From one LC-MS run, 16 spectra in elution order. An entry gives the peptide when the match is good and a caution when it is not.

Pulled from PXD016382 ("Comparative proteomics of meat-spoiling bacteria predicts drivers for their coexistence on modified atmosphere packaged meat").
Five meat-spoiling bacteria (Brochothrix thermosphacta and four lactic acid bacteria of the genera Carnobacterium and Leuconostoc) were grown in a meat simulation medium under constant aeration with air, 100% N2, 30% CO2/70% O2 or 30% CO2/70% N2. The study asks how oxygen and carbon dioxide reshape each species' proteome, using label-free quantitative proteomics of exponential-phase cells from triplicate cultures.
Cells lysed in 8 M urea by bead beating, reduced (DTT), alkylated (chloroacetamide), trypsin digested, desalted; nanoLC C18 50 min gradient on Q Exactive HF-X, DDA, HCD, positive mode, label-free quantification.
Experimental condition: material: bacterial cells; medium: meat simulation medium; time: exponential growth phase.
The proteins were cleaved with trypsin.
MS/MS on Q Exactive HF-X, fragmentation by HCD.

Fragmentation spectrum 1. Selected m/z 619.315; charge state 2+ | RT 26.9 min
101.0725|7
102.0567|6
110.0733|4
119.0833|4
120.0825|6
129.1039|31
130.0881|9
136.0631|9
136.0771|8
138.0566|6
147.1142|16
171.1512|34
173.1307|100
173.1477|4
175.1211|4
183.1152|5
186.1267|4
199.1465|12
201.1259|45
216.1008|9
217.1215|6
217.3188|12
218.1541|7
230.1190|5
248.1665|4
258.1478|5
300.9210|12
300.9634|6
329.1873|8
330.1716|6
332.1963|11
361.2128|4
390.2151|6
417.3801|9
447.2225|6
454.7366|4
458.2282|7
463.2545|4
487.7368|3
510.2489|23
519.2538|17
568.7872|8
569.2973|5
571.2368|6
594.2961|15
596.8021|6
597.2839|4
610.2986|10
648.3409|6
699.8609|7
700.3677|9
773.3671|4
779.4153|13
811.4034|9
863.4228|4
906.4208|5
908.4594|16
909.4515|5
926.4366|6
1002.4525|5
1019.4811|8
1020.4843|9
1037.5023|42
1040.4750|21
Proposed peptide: TVEEK(cam)FDNAK
Certainty: 0.75
Could also be: n/a
Matched peaks: 102.0567 E immonium; 120.0825 F immonium; 129.1039 y1-H2O+; 130.0881 y1-NH3+; 147.1142 y1+; 173.1307 a2+; 183.1152 b2-H2O+; 201.1259 b2+; 218.1541 y2+; 330.1716 b3+; 332.1963 y3+; 390.2151 y6++; 447.2225 y4+; 454.7366 y7++; 510.2489 y8-H2O++; 519.2538 y8++; 568.7872 y9++; 594.2961 y5+; 779.4153 y6+; 906.4208 b7+; 908.4594 y7+; 1002.4525 b8-H2O+; 1019.4811 y8-H2O+; 1020.4843 b8+; 1037.5023 y8+

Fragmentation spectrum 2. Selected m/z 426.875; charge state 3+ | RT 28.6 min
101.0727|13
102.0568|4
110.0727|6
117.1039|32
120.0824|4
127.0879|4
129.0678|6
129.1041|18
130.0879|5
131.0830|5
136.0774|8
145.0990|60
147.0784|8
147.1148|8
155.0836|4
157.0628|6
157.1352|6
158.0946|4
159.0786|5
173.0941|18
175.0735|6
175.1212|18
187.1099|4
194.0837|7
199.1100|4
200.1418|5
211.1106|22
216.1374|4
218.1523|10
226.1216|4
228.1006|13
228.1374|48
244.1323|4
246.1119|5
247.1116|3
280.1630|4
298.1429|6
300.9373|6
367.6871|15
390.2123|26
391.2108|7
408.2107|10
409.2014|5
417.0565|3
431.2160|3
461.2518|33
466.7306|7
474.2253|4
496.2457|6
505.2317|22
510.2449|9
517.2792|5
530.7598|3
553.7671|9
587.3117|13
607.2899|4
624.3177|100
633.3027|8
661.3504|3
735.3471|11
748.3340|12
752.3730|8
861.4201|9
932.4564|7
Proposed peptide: TASSAIDHAYS(fo)K
Certainty: 0.85
Could also be: n/a
PTMs: formylation on S11 | Explained intensity: 30% | Protein's organism: Leuconostoc gelidum | Order not shown by the fragments: T1-A2, A9-S11
Matched peaks: 110.0727 H immonium; 129.1041 y1-H2O+; 130.0879 y1-NH3+; 136.0774 Y immonium; 145.0990 a2+; 147.1148 y1+; 155.0836 b2-H2O+; 173.0941 b2+; 228.1006 int. ASS-H2O; 244.1323 y2-H2O+; 246.1119 int. ASS; 431.2160 y7++; 466.7306 y8++; 496.2457 y4+; 510.2449 y9++; 553.7671 y10++; 633.3027 y5+; 748.3340 y6+; 861.4201 y7+; 932.4564 y8+

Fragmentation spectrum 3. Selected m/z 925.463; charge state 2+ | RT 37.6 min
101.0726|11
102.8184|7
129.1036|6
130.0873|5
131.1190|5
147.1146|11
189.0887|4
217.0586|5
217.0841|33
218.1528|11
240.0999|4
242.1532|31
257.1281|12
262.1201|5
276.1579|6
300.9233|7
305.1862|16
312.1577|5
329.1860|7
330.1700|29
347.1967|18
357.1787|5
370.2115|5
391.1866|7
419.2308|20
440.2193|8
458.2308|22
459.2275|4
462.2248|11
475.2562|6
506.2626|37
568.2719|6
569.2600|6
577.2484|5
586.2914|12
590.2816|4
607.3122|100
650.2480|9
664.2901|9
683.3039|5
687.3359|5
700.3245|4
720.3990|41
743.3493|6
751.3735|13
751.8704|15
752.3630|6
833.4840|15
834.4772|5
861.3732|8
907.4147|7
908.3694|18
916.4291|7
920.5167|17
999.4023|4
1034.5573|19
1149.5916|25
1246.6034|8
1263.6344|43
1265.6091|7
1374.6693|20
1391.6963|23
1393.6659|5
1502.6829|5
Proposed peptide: TDLQQNDNSLITSNSAK selected as M+1
Certainty: 0.99
Could also be: n/a
PTMs: none | Explained intensity: 75% | Protein's organism: Leuconostoc gasicomitatum | Order not shown by the fragments: T1-D2
Matched peaks: 101.0726 Q immonium; 129.1036 y1-H2O+; 130.0873 y1-NH3+; 147.1146 y1+; 189.0887 a2+; 217.0841 b2+; 218.1528 y2+; 242.1532 int. LQ; 257.1281 int. QQ; 305.1862 y3+; 312.1577 b3-H2O+; 330.1700 b3+; 357.1787 int. DLQ; 370.2115 int. LQQ; 419.2308 y4+; 440.2193 b4-H2O+; 458.2308 b4+; 506.2626 y5+; 569.2600 b5-NH3+; 586.2914 b5+; 590.2816 y6-NH3+; 607.3122 y6+; 683.3039 b6-NH3+; 720.3990 y7+; 751.3735 y14-H2O++; 751.8704 y14-NH3++; 833.4840 y8+; 920.5167 y9+; 1034.5573 y10+; 1149.5916 y11+; 1246.6034 y12-NH3+; 1263.6344 y12+; 1374.6693 y13-NH3+; 1391.6963 y13+

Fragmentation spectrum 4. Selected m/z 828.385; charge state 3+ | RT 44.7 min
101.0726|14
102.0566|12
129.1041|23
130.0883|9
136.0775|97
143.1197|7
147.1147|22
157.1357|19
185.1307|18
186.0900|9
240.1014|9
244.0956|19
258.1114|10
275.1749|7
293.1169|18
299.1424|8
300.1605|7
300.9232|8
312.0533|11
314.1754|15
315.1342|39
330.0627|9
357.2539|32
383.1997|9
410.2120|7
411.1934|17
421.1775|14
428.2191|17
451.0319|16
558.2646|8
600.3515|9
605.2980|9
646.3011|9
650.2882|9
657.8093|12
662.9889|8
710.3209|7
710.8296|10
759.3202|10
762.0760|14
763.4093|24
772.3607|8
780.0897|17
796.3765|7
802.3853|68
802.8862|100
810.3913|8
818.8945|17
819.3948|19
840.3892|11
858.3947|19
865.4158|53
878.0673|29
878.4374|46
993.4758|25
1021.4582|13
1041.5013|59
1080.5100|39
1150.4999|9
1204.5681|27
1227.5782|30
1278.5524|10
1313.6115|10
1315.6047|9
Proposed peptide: EKDEQEVYEQYYDYNEPIK selected as M+1
Certainty: 0.99
Could also be: n/a
PTMs: none | Explained intensity: 37% | Protein's organism: Leuconostoc gasicomitatum | Order not shown by the fragments: E1-E6, Y14-E16, P17-I18
Matched peaks: 101.0726 Q immonium; 102.0566 a1+; 129.1041 y1-H2O+; 130.0883 y1-NH3+; 136.0775 Y immonium; 147.1147 y1+; 357.2539 y3+; 421.1775 int. YEQ; 657.8093 y10-H2O++; 759.3202 b6+; 763.4093 y6+; 840.3892 b7-H2O+; 858.3947 b7+; 878.4374 y7+; 1021.4582 b8+; 1041.5013 y8+; 1150.4999 b9+; 1204.5681 y9+; 1278.5524 b10+; 1315.6047 y10-NH3+

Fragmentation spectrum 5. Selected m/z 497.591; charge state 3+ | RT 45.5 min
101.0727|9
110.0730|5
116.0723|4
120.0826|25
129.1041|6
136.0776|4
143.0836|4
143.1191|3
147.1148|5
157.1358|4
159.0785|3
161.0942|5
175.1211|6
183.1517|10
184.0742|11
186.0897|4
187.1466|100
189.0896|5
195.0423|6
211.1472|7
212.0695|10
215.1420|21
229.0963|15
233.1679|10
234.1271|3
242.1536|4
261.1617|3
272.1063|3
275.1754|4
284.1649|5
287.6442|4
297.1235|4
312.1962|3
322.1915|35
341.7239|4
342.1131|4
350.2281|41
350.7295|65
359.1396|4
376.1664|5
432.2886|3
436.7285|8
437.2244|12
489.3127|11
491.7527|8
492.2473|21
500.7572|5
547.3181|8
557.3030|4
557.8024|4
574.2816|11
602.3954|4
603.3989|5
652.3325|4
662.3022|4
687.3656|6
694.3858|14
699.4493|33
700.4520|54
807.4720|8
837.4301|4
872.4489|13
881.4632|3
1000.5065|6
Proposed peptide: NNFIQGQLHDFR selected as M+2
Certainty: 0.99
Could also be: n/a
PTMs: none | Explained intensity: 30% | Protein's organism: Leuconostoc gasicomitatum | Order not shown by the fragments: G6-Q7
Matched peaks: 101.0727 Q immonium; 110.0730 H immonium; 120.0826 F immonium; 175.1211 y1+; 212.0695 b2-NH3+; 229.0963 b2+; 287.6442 y4++; 322.1915 y2+; 359.1396 b3-NH3+; 376.1664 b3+; 436.7285 y7++; 437.2244 y3+; 491.7527 y8-H2O++; 492.2473 y8-NH3++; 500.7572 y8++; 557.3030 y9++; 557.8024 y9++ iso1; 574.2816 y4+; 687.3656 y5+; 872.4489 y7+; 1000.5065 y8+

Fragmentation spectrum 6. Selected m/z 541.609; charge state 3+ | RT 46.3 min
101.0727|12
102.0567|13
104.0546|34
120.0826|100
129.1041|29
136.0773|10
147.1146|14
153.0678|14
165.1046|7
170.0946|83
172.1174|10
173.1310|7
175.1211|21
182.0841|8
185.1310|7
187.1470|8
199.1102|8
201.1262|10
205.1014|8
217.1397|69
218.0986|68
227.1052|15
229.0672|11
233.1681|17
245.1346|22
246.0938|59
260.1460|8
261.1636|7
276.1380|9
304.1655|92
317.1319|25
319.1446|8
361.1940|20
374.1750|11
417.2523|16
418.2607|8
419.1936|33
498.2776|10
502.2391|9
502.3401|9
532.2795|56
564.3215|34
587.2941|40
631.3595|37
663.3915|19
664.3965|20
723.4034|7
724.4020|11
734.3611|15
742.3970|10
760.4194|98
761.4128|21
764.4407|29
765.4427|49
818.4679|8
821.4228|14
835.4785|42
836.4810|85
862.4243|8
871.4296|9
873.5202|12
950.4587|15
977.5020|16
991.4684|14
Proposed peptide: KMTPEFQEVLDER selected as M+1
Certainty: 0.99
Could also be: n/a
PTMs: none | Explained intensity: 31% | Order not shown by the fragments: K1-M2, P4-E5
Matched peaks: 101.0727 Q immonium; 102.0567 E immonium; 104.0546 M immonium; 120.0826 F immonium; 175.1211 y1+; 260.1460 b2+; 304.1655 y2+; 361.1940 b3+; 374.1750 int. PEF; 419.1936 y3+; 502.2391 int. PEFQ; 532.2795 y4+; 587.2941 b5+; 734.3611 b6+; 862.4243 b7+; 871.4296 y7-NH3+; 991.4684 b8+

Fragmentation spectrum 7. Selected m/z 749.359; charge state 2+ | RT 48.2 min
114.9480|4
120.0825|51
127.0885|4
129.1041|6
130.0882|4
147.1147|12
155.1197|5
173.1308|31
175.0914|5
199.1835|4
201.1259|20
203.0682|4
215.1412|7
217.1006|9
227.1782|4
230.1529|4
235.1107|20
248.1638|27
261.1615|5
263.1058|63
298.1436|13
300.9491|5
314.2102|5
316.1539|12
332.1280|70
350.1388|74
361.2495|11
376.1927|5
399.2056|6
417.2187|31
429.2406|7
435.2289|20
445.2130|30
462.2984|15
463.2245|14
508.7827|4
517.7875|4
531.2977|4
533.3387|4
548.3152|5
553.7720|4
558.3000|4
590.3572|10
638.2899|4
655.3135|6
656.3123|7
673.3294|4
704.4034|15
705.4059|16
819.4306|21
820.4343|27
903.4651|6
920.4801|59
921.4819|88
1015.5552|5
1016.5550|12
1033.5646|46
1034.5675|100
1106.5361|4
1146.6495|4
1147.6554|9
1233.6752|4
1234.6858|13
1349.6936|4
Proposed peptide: unknown

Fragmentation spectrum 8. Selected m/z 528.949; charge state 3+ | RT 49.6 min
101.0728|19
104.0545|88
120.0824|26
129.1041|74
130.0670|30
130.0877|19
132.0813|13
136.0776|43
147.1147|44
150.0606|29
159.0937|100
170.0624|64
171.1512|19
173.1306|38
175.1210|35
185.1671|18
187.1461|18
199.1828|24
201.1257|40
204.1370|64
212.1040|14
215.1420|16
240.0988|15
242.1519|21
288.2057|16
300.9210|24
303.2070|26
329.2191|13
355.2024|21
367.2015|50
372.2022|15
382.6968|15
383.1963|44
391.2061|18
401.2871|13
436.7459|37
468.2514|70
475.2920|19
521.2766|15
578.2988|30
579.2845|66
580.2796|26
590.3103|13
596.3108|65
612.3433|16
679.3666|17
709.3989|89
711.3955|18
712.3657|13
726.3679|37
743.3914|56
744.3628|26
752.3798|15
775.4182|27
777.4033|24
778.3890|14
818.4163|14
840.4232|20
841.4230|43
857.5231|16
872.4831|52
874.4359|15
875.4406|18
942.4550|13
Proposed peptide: KSLWNNMLQTYGK selected as M+2
Certainty: 0.99
Could also be: n/a
PTMs: none | Explained intensity: 55% | Order not shown by the fragments: K1-L3, W4-N6
Matched peaks: 101.0728 Q immonium; 104.0545 M immonium; 129.1041 y1-H2O+; 130.0877 y1-NH3+; 136.0776 Y immonium; 147.1147 y1+; 159.0937 W immonium; 173.1306 int. SL-CO; 201.1257 int. SL; 204.1370 y2+; 242.1519 int. LQ; 329.2191 b3+; 355.2024 y6++; 367.2015 y3+; 372.2022 b6++; 468.2514 y4+; 578.2988 y5-H2O+; 579.2845 y5-NH3+; 596.3108 y5+; 709.3989 y6+; 726.3679 b6-NH3+; 743.3914 b6+; 874.4359 b7+; 875.4406 b7+ iso1

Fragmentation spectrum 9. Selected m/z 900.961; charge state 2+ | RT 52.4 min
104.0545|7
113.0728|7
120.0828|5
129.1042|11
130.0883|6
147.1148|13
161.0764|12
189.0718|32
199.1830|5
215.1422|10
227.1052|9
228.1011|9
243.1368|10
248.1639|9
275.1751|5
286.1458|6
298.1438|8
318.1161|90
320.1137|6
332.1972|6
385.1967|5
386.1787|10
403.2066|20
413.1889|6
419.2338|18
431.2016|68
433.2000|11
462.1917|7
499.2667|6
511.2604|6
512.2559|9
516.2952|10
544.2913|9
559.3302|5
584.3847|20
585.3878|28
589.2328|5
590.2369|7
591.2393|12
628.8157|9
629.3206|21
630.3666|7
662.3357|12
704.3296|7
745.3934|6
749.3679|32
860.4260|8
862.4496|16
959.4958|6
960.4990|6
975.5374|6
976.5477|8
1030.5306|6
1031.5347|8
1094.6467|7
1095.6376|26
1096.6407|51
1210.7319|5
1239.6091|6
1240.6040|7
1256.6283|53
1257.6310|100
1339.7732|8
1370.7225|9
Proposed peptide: GMEIIPEAVDDANINAK selected as M+1
Certainty: 0.99
Could also be: n/a
PTMs: none | Explained intensity: 58% | Order not shown by the fragments: G1-M2, P6-E7, N13-I14, N15-A16
Matched peaks: 104.0545 M immonium; 129.1042 y1-H2O+; 130.0883 y1-NH3+; 147.1148 y1+; 161.0764 a2+; 189.0718 b2+; 286.1458 int. AVD; 298.1438 int. PEA; 318.1161 b3+; 332.1972 y3+; 403.2066 a4+; 413.1889 b4-H2O+; 431.2016 b4+; 516.2952 a5+; 544.2913 b5+; 559.3302 y5+; 628.8157 y12++; 629.3206 y12++ iso1; 630.3666 y6+; 745.3934 y7+; 860.4260 y8+; 959.4958 y9+; 960.4990 y9+ iso1; 1030.5306 y10+; 1031.5347 y10+ iso1; 1239.6091 y12-NH3+; 1240.6040 y12-NH3+ iso1; 1256.6283 y12+; 1257.6310 y12+ iso1

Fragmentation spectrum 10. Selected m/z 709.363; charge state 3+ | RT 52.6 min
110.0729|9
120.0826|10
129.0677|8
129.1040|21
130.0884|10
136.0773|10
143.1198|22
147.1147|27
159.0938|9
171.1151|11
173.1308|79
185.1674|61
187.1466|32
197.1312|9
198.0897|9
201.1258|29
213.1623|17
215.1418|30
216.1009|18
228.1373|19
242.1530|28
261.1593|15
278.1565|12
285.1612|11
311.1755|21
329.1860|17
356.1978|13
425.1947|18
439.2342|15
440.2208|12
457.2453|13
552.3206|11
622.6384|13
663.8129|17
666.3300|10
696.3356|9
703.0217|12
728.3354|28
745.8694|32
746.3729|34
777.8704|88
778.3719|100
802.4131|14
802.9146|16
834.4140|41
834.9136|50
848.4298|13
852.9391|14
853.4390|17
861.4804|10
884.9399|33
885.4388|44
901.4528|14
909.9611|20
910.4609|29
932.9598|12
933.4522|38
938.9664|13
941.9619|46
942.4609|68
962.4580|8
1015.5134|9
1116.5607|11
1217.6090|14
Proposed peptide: AGINTIVELTDRTEADM(ox)MK selected as M+2
Certainty: 0.95
Could also be: n/a
PTMs: oxidation on M17 | Explained intensity: 66% | Protein's organism: Leuconostoc gelidum | Order not shown by the fragments: A1-G2, L9-D16
Matched peaks: 129.0677 b2+; 129.1040 y1-H2O+; 130.0884 y1-NH3+; 147.1147 y1+; 242.1530 b3+; 278.1565 y2+; 285.1612 int. GIN; 311.1755 int. INT-H2O; 329.1860 int. INT; 356.1978 b4+; 425.1947 y3+; 439.2342 b5-H2O+; 440.2208 b5-NH3+; 457.2453 b5+; 552.3206 b6-H2O+; 663.8129 y11++; 696.3356 y12-CH4SO++; 703.0217 p-NH3+++; 728.3354 y12++; 745.8694 y13-CH4SO++; 746.3729 y13-CH4SO++ iso1; 777.8704 y13++; 778.3719 y13++ iso1; 802.4131 y14-CH4SO++; 802.9146 y14-CH4SO++ iso1; 834.4140 y14++; 834.9136 y14++ iso1; 852.9391 y15-CH4SO++; 853.4390 y15-CH4SO++ iso1; 884.9399 y15++; 885.4388 y15++ iso1; 909.9611 y16-CH4SO++; 910.4609 y16-CH4SO++ iso1; 932.9598 y16-H2O++; 933.4522 y16-NH3++; 941.9619 y16++; 942.4609 y16++ iso1

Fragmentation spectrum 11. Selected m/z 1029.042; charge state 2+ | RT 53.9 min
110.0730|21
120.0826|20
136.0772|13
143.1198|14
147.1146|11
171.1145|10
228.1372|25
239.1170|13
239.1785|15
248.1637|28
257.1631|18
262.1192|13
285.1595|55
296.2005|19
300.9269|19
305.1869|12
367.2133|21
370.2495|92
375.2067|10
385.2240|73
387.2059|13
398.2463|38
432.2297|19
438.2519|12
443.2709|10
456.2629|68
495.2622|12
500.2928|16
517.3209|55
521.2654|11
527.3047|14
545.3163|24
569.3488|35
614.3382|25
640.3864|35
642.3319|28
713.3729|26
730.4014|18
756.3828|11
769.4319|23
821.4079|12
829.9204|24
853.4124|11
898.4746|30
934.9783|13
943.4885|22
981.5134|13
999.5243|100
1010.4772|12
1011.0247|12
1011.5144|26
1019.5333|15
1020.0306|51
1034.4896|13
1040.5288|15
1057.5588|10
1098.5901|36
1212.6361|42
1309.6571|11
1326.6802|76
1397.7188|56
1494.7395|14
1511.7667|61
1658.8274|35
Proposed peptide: GLGGLFNANNVTEEALAHTK selected as M+1
Certainty: 0.99
Could also be: n/a
PTMs: none | Explained intensity: 85% | Protein's organism: Leuconostoc gasicomitatum | Order not shown by the fragments: G1-L2
Matched peaks: 110.0730 H immonium; 120.0826 F immonium; 143.1198 a2+; 147.1146 y1+; 171.1145 b2+; 228.1372 b3+; 239.1170 int. HT; 248.1637 y2+; 257.1631 a4+; 285.1595 b4+; 367.2133 y3-H2O+; 370.2495 a5+; 375.2067 int. LFN; 385.2240 y3+; 398.2463 b5+; 432.2297 int. GLFN; 438.2519 y4-H2O+; 456.2629 y4+; 517.3209 a6+; 527.3047 b6-H2O+; 545.3163 b6+; 569.3488 y5+; 640.3864 y6+; 642.3319 b7-NH3+; 713.3729 b8-NH3+; 730.4014 b8+; 756.3828 y14++; 769.4319 y7+; 821.4079 y15-NH3++; 829.9204 y15++; 898.4746 y8+; 934.9783 y18-NH3++; 943.4885 y18++; 981.5134 y9-H2O+; 999.5243 y9+; 1019.5333 p-H2O++; 1020.0306 p-NH3++; 1040.5288 b11-NH3+; 1057.5588 b11+; 1098.5901 y10+; 1212.6361 y11+; 1309.6571 y12-NH3+; 1326.6802 y12+; 1397.7188 y13+; 1494.7395 y14-NH3+; 1511.7667 y14+; 1658.8274 y15+

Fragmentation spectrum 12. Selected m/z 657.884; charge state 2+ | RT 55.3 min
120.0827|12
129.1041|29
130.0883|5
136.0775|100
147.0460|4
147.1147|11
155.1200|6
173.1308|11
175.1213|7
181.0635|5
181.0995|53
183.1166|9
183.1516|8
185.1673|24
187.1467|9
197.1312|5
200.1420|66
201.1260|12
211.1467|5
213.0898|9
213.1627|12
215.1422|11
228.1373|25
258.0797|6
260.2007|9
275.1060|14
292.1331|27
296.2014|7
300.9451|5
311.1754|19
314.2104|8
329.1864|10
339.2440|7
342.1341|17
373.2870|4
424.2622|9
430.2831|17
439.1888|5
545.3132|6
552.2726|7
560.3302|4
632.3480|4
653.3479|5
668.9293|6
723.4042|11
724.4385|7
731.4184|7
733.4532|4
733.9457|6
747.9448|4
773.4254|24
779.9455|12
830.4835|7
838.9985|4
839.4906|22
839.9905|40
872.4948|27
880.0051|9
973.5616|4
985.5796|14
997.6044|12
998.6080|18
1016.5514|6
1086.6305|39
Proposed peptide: NITLVDIDGVVR selected as M+1
Certainty: 0.99
Could also be: n/a
PTMs: none | Explained intensity: 31% | Order not shown by the fragments: N1-I2, D6-I7, G9-V11
Matched peaks: 175.1213 y1+; 200.1420 a2+; 228.1373 b2+; 296.2014 int. TLV-H2O; 311.1754 b3-H2O+; 314.2104 int. TLV; 329.1864 b3+; 424.2622 b4-H2O+; 430.2831 y4+; 545.3132 y5+; 773.4254 y7+; 872.4948 y8+; 985.5796 y9+; 1086.6305 y10+

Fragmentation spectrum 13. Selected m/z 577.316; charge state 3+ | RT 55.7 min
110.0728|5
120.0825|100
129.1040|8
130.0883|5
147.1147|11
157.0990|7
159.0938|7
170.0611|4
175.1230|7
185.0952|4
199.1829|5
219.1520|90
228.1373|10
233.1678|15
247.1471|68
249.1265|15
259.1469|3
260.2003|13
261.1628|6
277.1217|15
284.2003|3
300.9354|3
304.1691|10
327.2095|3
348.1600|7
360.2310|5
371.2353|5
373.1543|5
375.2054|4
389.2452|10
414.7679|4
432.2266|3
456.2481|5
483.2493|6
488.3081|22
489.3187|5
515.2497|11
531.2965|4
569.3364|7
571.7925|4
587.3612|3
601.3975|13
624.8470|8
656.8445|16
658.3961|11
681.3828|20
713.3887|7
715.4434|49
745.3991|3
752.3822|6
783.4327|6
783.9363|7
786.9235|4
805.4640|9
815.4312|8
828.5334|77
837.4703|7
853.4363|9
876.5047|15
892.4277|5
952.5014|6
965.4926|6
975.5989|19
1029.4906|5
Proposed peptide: VGFLGLLHM(ox)DVVQER selected as M+1
Certainty: 0.98
Could also be: n/a
PTMs: oxidation on M9 | Explained intensity: 31% | Order not shown by the fragments: G5-L6, D10-V11
Matched peaks: 110.0728 H immonium; 120.0825 F immonium; 129.1040 a2+; 157.0990 b2+; 175.1230 y1+; 284.2003 int. LGL; 304.1691 b3+; 327.2095 int. VVQ; 375.2054 int. GFLG; 432.2266 y3+; 456.2481 int. VVQE; 483.2493 y8-CH4SO++; 515.2497 y8++; 531.2965 y4+; 571.7925 y9++; 587.3612 b6+; 624.8470 y11-CH4SO++; 656.8445 y11++; 713.3887 b13++; 745.3991 y6+; 783.4327 y14-CH4SO++; 783.9363 y14-CH4SO++ iso1; 786.9235 y13++; 815.4312 y14++; 892.4277 y7+; 965.4926 y8-CH4SO+; 1029.4906 y8+

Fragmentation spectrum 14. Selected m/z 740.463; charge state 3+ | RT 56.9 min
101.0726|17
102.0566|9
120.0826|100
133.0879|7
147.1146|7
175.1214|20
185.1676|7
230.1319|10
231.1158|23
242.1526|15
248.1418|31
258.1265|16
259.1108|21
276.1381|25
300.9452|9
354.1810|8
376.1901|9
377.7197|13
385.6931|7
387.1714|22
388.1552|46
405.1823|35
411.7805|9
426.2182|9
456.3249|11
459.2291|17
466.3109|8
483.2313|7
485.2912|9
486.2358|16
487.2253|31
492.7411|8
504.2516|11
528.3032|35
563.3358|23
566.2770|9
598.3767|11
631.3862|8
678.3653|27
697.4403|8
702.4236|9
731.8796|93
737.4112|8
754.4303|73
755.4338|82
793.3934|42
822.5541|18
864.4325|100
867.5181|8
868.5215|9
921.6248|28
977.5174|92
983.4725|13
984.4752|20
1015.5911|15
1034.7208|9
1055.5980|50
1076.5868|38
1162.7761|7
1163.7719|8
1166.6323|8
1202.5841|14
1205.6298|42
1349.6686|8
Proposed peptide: KLTIPVIGVIQPGAQAAQLATK selected as M+2
Certainty: 0.85
Could also be: n/a
PTMs: none | Explained intensity: 14% | Order not shown by the fragments: K1-I4, P5-G8, I10-Q11, P12-Q15, A17-T21
Matched peaks: 101.0726 Q immonium; 147.1146 y1+; 411.7805 b8++; 456.3249 b4+; 528.3032 y11++; 631.3862 y6+; 702.4236 y7+; 822.5541 b8+; 921.6248 b9+; 1055.5980 y11+; 1162.7761 b11+; 1163.7719 b11+ iso1; 1166.6323 y12-NH3+

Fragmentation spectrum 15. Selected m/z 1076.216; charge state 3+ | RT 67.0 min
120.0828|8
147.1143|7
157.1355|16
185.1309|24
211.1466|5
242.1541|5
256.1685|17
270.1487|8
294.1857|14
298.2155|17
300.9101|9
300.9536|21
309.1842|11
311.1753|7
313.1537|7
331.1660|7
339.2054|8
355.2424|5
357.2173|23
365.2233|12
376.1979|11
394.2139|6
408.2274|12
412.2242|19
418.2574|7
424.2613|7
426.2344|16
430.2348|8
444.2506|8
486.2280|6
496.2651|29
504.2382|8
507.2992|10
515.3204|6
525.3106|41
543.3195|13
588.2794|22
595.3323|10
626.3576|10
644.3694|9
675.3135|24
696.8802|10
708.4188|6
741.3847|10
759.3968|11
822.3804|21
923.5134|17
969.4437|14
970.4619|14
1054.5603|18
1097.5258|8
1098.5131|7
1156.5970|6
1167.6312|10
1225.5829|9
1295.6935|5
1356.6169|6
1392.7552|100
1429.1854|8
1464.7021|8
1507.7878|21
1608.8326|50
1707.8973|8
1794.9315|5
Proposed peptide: AILAGFDGIELHGAN(deam)LYLMQQFFSPDSNR selected as M+1
Certainty: 0.65
Could also be: AILAGFDGIELHGANLYLMQQFFSPDSNR selected as M+2 (0.25)
A deamidated peptide is hard to tell from a heavier isotope of the unmodified one.
Protein's organism: Leuconostoc gasicomitatum
Matched peaks (top candidate): 120.0828 F immonium; 157.1355 a2+; 185.1309 b2+; 242.1541 int. LAG; 298.2155 b3+; 376.1979 y3+; 588.2794 y5+; 675.3135 y6+; 822.3804 y7+; 1225.5829 y10+; 1356.6169 y11+; 1429.1854 y25++; 1464.7021 y26++

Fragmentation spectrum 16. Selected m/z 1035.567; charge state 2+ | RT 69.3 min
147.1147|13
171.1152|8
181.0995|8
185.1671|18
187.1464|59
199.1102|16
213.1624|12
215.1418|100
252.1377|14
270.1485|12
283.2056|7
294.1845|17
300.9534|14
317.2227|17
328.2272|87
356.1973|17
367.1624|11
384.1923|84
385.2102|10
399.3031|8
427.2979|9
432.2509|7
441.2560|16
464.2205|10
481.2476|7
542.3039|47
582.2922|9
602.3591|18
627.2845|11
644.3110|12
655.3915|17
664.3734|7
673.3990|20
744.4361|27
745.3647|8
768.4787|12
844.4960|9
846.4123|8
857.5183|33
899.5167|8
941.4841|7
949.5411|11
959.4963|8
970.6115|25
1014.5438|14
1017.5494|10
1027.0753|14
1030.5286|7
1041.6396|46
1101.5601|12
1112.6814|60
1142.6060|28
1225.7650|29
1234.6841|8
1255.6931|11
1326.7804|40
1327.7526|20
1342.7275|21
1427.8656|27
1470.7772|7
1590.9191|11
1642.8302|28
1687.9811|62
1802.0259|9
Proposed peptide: TILVGDQSIQDMLITFFK selected as M+1
Certainty: 0.99
Could also be: n/a
PTMs: none | Explained intensity: 38% | Order not shown by the fragments: T1-I2, G5-D6
Matched peaks: 147.1147 y1+; 187.1464 a2+; 215.1418 b2+; 294.1845 y2+; 328.2272 b3+; 385.2102 int. LVGD; 399.3031 a4+; 427.2979 b4+; 441.2560 y3+; 542.3039 y4+; 655.3915 y5+; 768.4787 y6+; 899.5167 y7+; 1014.5438 y8+; 1142.6060 y9+; 1255.6931 y10+; 1342.7275 y11+; 1470.7772 y12+; 1642.8302 y14+